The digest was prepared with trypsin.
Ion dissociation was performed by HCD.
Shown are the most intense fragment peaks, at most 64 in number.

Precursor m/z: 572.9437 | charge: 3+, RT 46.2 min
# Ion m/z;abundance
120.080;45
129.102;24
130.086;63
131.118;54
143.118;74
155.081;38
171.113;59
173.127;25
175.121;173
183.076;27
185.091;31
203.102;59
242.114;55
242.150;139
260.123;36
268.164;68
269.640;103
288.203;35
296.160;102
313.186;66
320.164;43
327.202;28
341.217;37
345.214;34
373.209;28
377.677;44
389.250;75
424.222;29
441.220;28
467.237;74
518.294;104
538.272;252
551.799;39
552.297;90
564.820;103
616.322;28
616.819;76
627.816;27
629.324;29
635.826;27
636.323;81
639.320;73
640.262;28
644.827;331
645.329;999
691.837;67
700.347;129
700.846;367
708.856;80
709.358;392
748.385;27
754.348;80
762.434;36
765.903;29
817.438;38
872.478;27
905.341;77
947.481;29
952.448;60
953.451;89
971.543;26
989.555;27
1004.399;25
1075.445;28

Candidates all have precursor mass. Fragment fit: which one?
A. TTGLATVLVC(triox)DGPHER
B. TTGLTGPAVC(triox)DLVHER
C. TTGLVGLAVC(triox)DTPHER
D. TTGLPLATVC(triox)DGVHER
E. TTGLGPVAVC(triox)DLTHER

Select C (TTGLVGLAVC(triox)DTPHER). Series b and y, matched ions: 7 for A, 5 for B, 13 for C, 5 for D and 5 for E.

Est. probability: 90%
Annotation:
175.121 → y1
441.220 → y3
538.272 → y4
269.640 → y4^2
639.320 → y5
320.164 → y5^2
754.348 → y6
377.677 → y6^2
905.341 → y7
1075.445 → y9
203.102 → b2
260.123 → b3
373.209 → b4
185.091 → b2-H2O
242.114 → b3-H2O
345.214 → a4
242.150 → GLA internal
327.202 → GLVG internal
341.217 → VGLA internal